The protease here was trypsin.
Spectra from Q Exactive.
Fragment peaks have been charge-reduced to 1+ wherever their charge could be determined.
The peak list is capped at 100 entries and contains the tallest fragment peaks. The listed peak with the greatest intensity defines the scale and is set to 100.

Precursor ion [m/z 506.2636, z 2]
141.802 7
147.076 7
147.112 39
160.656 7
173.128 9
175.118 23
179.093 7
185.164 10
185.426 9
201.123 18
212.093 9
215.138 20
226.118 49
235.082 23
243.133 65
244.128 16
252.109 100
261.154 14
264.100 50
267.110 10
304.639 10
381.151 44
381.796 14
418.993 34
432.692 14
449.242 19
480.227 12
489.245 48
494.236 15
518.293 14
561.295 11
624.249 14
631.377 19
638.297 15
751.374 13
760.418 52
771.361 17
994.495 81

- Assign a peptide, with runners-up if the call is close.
    NHELSGLNK (99%)

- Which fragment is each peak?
  252.109 -> b2 | 243.133 -> internal EL | 760.418 -> y7 | 381.151 -> b3 | 147.112 -> y1 | 235.082 -> b2-NH3 | 215.138 -> internal EL-CO | 449.242 -> y8 2+ | 631.377 -> y6 | 201.123 -> internal LS | 244.128 -> y2-NH3 | 494.236 -> b4 | 261.154 -> y2 | 518.293 -> y5 | 751.374 -> b7 | 267.110 -> internal HE | 173.128 -> internal LS-CO

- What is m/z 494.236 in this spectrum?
  m/z 494.236 is assigned as b4, that is, the first 4 residues (NHEL), charge 1+.

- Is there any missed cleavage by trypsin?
  No missed cleavages.

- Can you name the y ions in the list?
  y1, y2, y5, y6, y7 and y8.